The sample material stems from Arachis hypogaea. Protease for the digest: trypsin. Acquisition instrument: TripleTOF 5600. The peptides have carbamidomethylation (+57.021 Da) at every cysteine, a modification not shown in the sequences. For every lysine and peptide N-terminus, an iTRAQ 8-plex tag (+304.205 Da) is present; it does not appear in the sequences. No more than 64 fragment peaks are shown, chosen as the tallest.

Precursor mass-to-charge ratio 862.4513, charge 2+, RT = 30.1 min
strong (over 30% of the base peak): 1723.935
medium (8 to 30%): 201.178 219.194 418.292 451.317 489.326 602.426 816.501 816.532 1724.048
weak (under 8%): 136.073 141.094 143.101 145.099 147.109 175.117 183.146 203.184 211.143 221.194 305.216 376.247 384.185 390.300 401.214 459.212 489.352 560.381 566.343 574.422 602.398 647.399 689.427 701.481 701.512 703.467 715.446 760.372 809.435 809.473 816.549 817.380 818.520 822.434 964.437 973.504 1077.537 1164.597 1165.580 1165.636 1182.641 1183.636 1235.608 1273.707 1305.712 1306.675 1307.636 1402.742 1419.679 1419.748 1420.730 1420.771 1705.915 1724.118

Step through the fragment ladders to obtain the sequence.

From precursor m/z 862.4513 and charge 2+, the neutral mass comes to 1722.888 Da.

In the y series, reading runs from the C-terminus and begins at water plus a proton (19.018):
y1 175.117: +156.099 = R
y3 401.214: +226.097 = a gap, perhaps E + P
y 760.372: +359.158 = a gap, left open
y 817.380: +57.008 = G
y 964.437: +147.057 = F
y 1077.537: +113.100 = L/I
y 1235.608: +158.071 = a gap, perhaps A + S, or G + T
From the last y ion up to MH+: 488.29 = a gap, perhaps P + S, after taking off the terminal +304.21

b fragments, read from the N-terminus, starting with one proton (1.007):
b1 418.292: +417.285 = L/I with the terminal +304.21
b2 489.326: +71.034 = A
b3 560.381: +71.055 = A
b4 647.399: +87.018 = S
b 1420.771: +773.372 = a gap, left open
The last b ion falls 285.11 short of MH+ minus water, which corresponds to a gap, left open

Across the two ladders, b 1420.771 to the complement of y 401.214: 97.08 = P
Across the two ladders, b 1420.771 to the complement of y 175.117: 129.01 = E

What the steps support is LAASLFG{359.158}PER; they leave the rest open. Each L may be isoleucine.

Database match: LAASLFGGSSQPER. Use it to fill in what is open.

GSSQ accounts for the 359.158 gap (calc. 359.144).
The peptide's calculated mass is 1722.921 Da.

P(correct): 99%
Assignments:
p 1723.935
b(1) 418.292
b(2) 489.326
b(11)-NH3 1306.675
y(1) 175.117
y(12) 1235.608
b(12)-H2O 1402.742
a(1) 390.300
b(12) 1420.771
b(11)-H2O 1305.712
y(9) 964.437
b(4) 647.399
y(7) 760.372
b(3) 560.381
y(3)-NH3 384.185
y(10) 1077.537
y(3) 401.214
y(8) 817.380